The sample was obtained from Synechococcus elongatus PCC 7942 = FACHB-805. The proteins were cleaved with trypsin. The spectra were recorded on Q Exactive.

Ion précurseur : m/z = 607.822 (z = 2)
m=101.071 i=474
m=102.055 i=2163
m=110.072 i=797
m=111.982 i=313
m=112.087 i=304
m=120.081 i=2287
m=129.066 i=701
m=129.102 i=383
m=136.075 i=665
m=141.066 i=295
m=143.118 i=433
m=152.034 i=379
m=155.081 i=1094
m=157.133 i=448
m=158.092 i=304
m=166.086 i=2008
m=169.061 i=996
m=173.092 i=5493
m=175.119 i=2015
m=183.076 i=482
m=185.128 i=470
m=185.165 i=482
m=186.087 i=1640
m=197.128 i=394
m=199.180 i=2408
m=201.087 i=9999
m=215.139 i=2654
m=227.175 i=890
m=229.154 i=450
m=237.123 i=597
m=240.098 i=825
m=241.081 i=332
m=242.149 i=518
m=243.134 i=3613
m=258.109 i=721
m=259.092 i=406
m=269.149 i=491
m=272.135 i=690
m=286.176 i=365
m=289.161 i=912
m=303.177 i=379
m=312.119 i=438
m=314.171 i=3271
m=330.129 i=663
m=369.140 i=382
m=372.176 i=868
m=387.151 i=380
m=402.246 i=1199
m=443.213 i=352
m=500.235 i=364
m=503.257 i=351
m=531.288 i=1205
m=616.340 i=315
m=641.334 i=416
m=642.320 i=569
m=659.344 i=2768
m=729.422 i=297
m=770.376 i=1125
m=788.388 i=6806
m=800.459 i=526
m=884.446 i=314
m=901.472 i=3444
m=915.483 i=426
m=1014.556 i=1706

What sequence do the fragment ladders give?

Precursor record: m/z 607.822 | charge 2+ | neutral mass 1213.629 Da.

Stepping through the y ions from the C-terminus, beginning from water plus a proton (19.018):
y1 175.119: +156.101 = R
y2 289.161: +114.042 = N
y3 402.246: +113.085 = L/I
y4 531.288: +129.042 = E
y5 659.344: +128.056 = Q
y6 788.388: +129.044 = E
y7 901.472: +113.084 = L/I
y8 1014.556: +113.084 = L/I
Interval from the last y ion to the full peptide (MH+): 200.08 = a mass that would fit A + E

b fragments, read from the N-terminus, starting with one proton (1.007):
b2 201.087: +200.080 = a mass that would fit A + E
b3 314.171: +113.084 = L/I

That gives <gap 200.080>LLEQELNR; these steps do not settle the rest. Any L could be I.

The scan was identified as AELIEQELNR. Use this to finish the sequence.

AE accounts for the 200.080 gap (calc. 200.080).
Its calculated mass is 1213.630 Da, and the precursor gives 1213.629.

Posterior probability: 99%
Matched peaks:
y1: 175.119
y2: 289.161
y3: 402.246
y4: 531.288
y5: 659.344
y6: 788.388
y7: 901.472
y8: 1014.556
b2: 201.087
b3: 314.171
y1-NH3: 158.092
y2-NH3: 272.135
y5-H2O: 641.334
y5-NH3: 642.320
y6-H2O: 770.376
y7-NH3: 884.446
b2-H2O: 183.076
a2: 173.092
a3: 286.176
int. LI-CO: 199.180
int. EL-CO: 215.139
int. LI: 227.175
int. EQ-H2O: 240.098
int. EL: 243.134
int. EQ: 258.109
int. EQE-H2O: 369.140
int. EQE: 387.151
int. IEQE: 500.235
imm. Q: 101.071
imm. E: 102.055
imm. R-NH3: 112.087